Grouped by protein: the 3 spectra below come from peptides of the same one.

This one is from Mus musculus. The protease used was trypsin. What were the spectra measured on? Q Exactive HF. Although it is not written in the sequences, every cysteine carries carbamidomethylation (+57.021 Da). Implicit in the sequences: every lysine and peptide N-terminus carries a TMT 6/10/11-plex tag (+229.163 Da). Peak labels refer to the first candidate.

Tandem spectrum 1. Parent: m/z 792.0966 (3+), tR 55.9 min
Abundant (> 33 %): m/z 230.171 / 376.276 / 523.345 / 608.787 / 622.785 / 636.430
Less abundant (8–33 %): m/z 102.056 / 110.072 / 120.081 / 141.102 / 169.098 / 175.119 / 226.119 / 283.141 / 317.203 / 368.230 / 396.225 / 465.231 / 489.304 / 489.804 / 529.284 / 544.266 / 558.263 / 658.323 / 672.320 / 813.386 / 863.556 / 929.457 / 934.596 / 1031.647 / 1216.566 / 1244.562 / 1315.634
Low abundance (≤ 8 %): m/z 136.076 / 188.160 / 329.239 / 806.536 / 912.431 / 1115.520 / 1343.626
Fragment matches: Imm-E (102.056), Imm-F (120.081), internal-PA-CO (141.102), internal-PA (169.098), internal-PAG (226.119), cleaved tag (230.171), internal-PAGG (283.141), b1 (317.203), y1 (376.276), internal-PAGGI (396.225), b6²⁺ (465.231), y2 (523.345), b3 (529.284), b8²⁺ (558.263), b9²⁺ (622.785), y3 (636.430), b10²⁺ (672.320), y5 (806.536), b14²⁺ (813.386), y6 (863.556), b6-NH3 (912.431), b6 (929.457), y7 (934.596), y8 (1031.647), b8 (1115.520), a9 (1216.566), b9 (1244.562), a10 (1315.634), b10 (1343.626)
Likeliest peptide: SPDREDGEEVPAGGILFK 0.99

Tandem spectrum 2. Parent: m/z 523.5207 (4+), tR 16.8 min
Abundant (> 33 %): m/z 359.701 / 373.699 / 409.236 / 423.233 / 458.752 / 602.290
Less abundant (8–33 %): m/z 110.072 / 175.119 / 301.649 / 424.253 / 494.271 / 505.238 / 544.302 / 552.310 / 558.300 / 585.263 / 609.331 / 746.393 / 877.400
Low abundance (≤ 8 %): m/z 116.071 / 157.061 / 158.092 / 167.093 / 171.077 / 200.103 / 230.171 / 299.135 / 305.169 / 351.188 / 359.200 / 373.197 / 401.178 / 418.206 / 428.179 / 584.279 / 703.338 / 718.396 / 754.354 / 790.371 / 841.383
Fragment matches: Imm-H (110.072), y1-NH3 (158.092), y1 (175.119), internal-AAG (200.103), cleaved tag (230.171), internal-PSN (299.135), y5²⁺ (301.649), b4²⁺ (305.169), b5²⁺ (373.699), y3-NH3 (401.178), y3 (418.206), b6²⁺ (423.233), b2 (424.253), internal-PSNE (428.179), b7²⁺ (458.752), b8²⁺ (494.271), y4 (505.238), b3 (552.310), b10²⁺ (558.300), y5-H2O (584.279), y5-NH3 (585.263), y5 (602.290), b4 (609.331), y6 (703.338), a5 (718.396), b5 (746.393), y7 (790.371), y8 (877.400)
Likeliest peptide: GHQGHVAAGAVSSTPSNER 0.99

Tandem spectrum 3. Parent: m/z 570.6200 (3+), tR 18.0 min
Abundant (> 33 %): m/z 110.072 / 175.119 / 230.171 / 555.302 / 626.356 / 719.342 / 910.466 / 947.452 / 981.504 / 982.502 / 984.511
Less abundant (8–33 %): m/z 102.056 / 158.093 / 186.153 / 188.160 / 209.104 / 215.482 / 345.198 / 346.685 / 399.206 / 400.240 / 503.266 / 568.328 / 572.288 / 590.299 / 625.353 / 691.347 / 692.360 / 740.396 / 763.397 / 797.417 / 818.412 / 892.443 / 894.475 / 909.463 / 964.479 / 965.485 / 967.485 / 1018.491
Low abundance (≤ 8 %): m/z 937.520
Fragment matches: Imm-E (102.056), Imm-H (110.072), y1-NH3 (158.093), y1 (175.119), internal-AH (209.104), cleaved tag (230.171), b1 (345.198), y6²⁺ (346.685), y3 (399.206), b3 (503.266), y5 (555.302), b4-H2O (572.288), b4 (590.299), a5 (691.347), y6 (692.360), b5 (719.342), y7 (763.397), b6 (818.412), y8 (892.443), b7 (947.452), b8 (1018.491)
Likeliest peptide: DTGSEVEAHGVSHR 0.99

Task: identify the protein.
Synemin (Synm, Q70IV5).